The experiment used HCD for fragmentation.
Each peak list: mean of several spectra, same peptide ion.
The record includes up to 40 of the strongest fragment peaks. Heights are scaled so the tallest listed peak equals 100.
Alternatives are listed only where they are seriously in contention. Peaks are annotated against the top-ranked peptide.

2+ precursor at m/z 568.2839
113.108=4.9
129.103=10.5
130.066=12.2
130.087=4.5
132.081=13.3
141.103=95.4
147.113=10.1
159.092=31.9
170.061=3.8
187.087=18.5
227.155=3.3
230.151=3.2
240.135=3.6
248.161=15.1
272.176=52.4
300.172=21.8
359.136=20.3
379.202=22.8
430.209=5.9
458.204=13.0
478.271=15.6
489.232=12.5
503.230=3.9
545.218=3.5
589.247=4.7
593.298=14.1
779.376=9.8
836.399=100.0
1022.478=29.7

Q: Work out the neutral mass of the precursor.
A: Evaluating 2 × (m/z − 1.00728) gives 1134.553 Da.

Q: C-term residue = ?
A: Lysine, symbol K.

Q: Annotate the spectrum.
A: y1 at 147.113, y2 at 248.161, y3 at 379.202, y4 at 478.271, y5 at 593.298, y6 at 779.376, y7 at 836.399, y8 at 1022.478, b2 at 300.172, y1-H2O at 129.103, y1-NH3 at 130.087, y2-H2O at 230.151, y8-NH3++ at 503.230, a2 at 272.176, internal GWD at 359.136, internal GWDV at 458.204, internal WGWD at 545.218, imm W at 159.092

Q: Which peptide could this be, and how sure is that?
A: IWGWDVMTK (99%)

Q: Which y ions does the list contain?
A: y1, y2, y3, y4, y5, y6, y7 and y8.

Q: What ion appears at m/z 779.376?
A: The signal at m/z 779.376 corresponds to y6, namely the last 6 residues (WDVMTK), charge 1+.